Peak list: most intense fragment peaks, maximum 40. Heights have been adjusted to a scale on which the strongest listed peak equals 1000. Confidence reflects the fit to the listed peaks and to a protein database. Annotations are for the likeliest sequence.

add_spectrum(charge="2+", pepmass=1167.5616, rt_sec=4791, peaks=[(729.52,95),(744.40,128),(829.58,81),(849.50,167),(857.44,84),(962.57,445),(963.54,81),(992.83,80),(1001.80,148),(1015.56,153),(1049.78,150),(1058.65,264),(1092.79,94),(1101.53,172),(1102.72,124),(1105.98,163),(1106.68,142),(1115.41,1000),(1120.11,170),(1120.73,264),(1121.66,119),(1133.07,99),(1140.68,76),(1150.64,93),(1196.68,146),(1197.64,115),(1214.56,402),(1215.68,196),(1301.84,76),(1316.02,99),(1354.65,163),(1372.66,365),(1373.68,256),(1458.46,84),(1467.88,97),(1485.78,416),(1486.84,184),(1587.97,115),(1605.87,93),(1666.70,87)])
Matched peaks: 849.50 -> y8, 962.57 -> y9, 1120.73 -> y11, 1605.87 -> y15, 729.52 -> b7, 857.44 -> b8, 1101.53 -> b10, 1214.56 -> b11, 1301.84 -> b12, 1372.66 -> b13, 1485.78 -> b14, 1015.56 -> y10-H2O, 1196.68 -> b11-H2O, 1354.65 -> b13-H2O, 1467.88 -> b14-H2O, 829.58 -> a8, 963.54 -> y9 isotope, 1102.72 -> b10 isotope, 1121.66 -> y11 isotope, 1197.64 -> b11-H2O isotope, 1215.68 -> b11 isotope, 1373.68 -> b13 isotope, 1486.84 -> b14 isotope
Peptide: ATDLQSIQDEISALTDEIDGIS
P(correct): 90%
Could also be: none
Modified residues: none
Calculated mass: 2333.1122 Da
Matched intensity: 59%
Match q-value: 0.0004
From protein: Flagellin (hag, P02968)
Peptide ends: one end was not made by the enzyme
Residues whose order the peaks leave open: A1-I7, D9-E10, T15-S22

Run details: The material is from Bacillus subtilis subsp. subtilis str. 168. Conditions of this sample: strain: 168 trp+; material: cells (intracellular proteins); extract: Lys-C digest; method: LTQ Orbitrap Elite, CID. The fragmentation method was CID. Fragment masses are of low resolution, good to about 0.5 m/z.